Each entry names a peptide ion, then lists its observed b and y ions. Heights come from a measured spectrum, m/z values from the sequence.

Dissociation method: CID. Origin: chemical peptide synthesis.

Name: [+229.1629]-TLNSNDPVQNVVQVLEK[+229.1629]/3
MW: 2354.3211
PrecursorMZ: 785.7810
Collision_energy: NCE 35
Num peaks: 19
376.276 54 y1
444.302 4 b2
472.803 4 y6^2+
505.318 100 y2
558.345 4 b3
618.402 77 y3
643.388 8 y9^2+
692.922 27 y10^2+
717.471 50 y4
741.448 15 y11^2+
759.420 8 b5
845.529 27 y5
855.983 8 y13^2+
874.447 15 b6
944.598 35 y6
1070.568 12 b8
1198.627 8 b9
1411.738 8 b11
1510.806 8 b12

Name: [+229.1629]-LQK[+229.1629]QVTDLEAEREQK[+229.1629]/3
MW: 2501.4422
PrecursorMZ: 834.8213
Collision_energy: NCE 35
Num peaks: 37
343.254 3 b1
376.276 14 y1
395.243 9 y4^2+
414.789 3 b3^2+
471.313 3 b2
478.818 5 b4^2+
495.283 25 y6^2+
504.334 8 y2
528.352 3 b5^2+
578.876 2 b6^2+
616.346 100 y8^2+
633.377 9 y3
636.390 33 b7^2+
673.859 5 y9^2+
692.932 6 b8^2+
724.383 5 y10^2+
757.453 17 b9^2+
773.917 9 y11^2+
789.478 8 y4
792.972 9 b10^2+
857.493 5 b11^2+
918.521 3 y5
935.544 8 b12^2+
956.629 5 b4
989.558 3 y6
1000.065 11 b13^2+
1016.576 6 y13^2+
1055.698 8 b5
1064.094 9 b14^2+
1080.605 9 y14^2+
1118.600 2 y7
1156.745 8 b6
1231.684 12 y8
1271.772 42 b7
1447.759 5 y10
1513.899 9 b9
1713.979 3 b11

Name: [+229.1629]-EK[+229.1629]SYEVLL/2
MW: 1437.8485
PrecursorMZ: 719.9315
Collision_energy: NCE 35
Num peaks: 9
359.213 2 b1
483.787 6 b4^2+
548.308 40 b5^2+
597.842 61 b6^2+
654.384 100 b7^2+
966.566 1 b4
1080.650 2 y7
1095.609 3 b5
1194.677 3 b6

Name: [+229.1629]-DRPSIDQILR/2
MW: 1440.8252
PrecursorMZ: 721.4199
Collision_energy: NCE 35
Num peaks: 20
288.203 2 y2
345.197 11 b1
457.251 12 b6^2+
501.298 12 b2
521.280 7 b7^2+
529.346 100 y4
549.325 67 y9^2+
577.822 11 b8^2+
598.351 1 b3
634.364 18 b9^2+
644.373 6 y5
685.383 5 b4
757.457 4 y6
798.467 4 b5
913.494 99 b6
941.541 33 y8
1041.553 4 b7
1097.643 5 y9
1154.637 2 b8
1267.721 18 b9

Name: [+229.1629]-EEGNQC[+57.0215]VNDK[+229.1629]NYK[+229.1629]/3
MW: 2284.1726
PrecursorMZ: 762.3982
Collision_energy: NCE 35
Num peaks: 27
359.213 9 b1
376.276 8 y1
488.255 11 b2
505.824 100 y4^2+
539.339 11 y2
545.277 3 b3
563.337 7 y5^2+
620.359 14 y6^2+
653.382 10 y3
659.320 10 b4
669.893 7 y7^2+
749.908 2 y8^2+
787.378 9 b5
813.937 3 y9^2+
816.906 10 b10^2+
870.959 2 y10^2+
873.928 21 b11^2+
899.470 14 y11^2+
947.409 7 b6
955.459 15 b12^2+
963.991 29 y12^2+
1010.640 9 y4
1046.477 7 b7
1125.667 2 y5
1160.520 3 b8
1239.710 5 y6
1275.547 35 b9

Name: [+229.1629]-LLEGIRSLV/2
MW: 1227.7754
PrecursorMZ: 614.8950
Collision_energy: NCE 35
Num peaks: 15
231.170 5 y2
343.254 36 b1
443.771 1 y8^2+
456.338 100 b2
474.303 8 y4
499.813 44 b7^2+
556.355 69 b8^2+
585.381 73 b3
587.388 10 y5
642.402 26 b4
644.409 77 y6
755.486 35 b5
773.452 30 y7
886.536 60 y8
998.620 1 b7

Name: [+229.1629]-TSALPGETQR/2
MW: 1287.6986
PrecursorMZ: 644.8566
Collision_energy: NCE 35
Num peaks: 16
303.178 6 y2
331.218 9 b1
404.225 27 y3
418.250 11 b2
489.287 46 b3
590.289 4 y5
602.371 100 b4
687.342 70 y6
699.424 1 b5
756.445 6 b6
800.426 17 y7
871.463 16 y8
885.488 36 b7
958.495 34 y9
986.536 7 b8
1114.594 10 b9

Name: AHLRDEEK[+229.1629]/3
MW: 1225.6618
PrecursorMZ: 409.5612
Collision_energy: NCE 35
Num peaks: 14
209.103 28 b2
239.648 2 b4^2+
297.161 10 b5^2+
322.187 5 b3
361.683 8 b6^2+
376.276 11 y1
426.204 7 b7^2+
453.248 16 y5^2+
505.318 7 y2
509.790 100 y6^2+
578.320 3 y7^2+
593.315 1 b5
634.361 3 y3
749.388 1 y4

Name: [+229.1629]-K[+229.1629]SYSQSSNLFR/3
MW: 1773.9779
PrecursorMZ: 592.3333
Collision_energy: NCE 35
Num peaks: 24
175.119 9 y1
294.218 8 b1^2+
322.187 4 y2
337.734 14 b2^2+
419.265 22 b3^2+
435.271 5 y3
462.781 15 b4^2+
526.811 22 b5^2+
549.314 5 y4
570.327 24 b6^2+
587.428 2 b1
613.843 18 b7^2+
636.346 9 y5
670.864 100 b8^2+
674.460 1 b2
723.378 21 y6
727.406 58 b9^2+
800.940 59 b10^2+
837.523 2 b3
851.437 9 y7
924.555 2 b4
938.469 19 y8
1101.532 5 y9
1188.564 9 y10

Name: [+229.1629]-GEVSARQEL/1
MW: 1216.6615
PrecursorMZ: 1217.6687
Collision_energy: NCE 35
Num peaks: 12
416.234 12 b2
515.303 18 b3
545.304 1 y4
602.335 18 b4
616.341 6 y5
673.372 17 b5
703.373 8 y6
802.442 62 y7
829.473 45 b6
931.484 5 y8
957.531 19 b7
1086.574 100 b8

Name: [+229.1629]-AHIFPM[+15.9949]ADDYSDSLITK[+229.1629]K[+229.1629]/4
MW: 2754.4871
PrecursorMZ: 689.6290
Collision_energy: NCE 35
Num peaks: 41
245.183 6 y2^3+
276.179 3 b3^2+
301.207 4 b1
316.560 3 y4^3+
349.713 6 b4^2+
367.270 5 y2^2+
376.276 9 y1
398.239 2 b5^2+
417.794 14 y3^2+
438.266 20 b2
471.757 9 b6^2+
474.336 15 y4^2+
507.276 6 b7^2+
530.878 9 y5^2+
551.350 40 b3
564.789 9 b8^2+
574.394 42 y6^2+
622.303 20 b9^2+
631.908 25 y7^2+
654.348 6 y13^3+
675.424 34 y8^2+
698.419 100 b4
703.834 6 b10^2+
733.534 2 y2
735.722 24 y15^3+
747.350 3 b11^2+
756.956 64 y9^2+
773.417 2 y16^3+
795.471 2 b5
804.864 10 b12^2+
814.469 41 y10^2+
834.581 3 y3
848.380 3 b13^2+
871.982 46 y11^2+
904.922 2 b14^2+
907.501 91 y12^2+
942.507 1 b6
947.665 2 y4
961.464 3 b15^2+
981.019 9 y13^2+
1029.545 31 y14^2+

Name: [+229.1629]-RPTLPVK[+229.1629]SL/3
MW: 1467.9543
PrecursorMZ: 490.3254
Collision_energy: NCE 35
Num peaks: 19
193.639 6 b1^2+
219.134 10 y2
292.690 20 b3^2+
349.232 32 b4^2+
386.271 58 b1
397.758 32 b5^2+
443.302 2 y6^2+
447.292 40 b6^2+
542.352 4 y8^2+
576.392 88 y3
584.372 6 b3
625.921 40 b7^2+
669.437 16 b8^2+
675.460 26 y4
697.456 22 b4
772.513 100 y5
885.597 6 y6
893.577 8 b6
1083.698 8 y8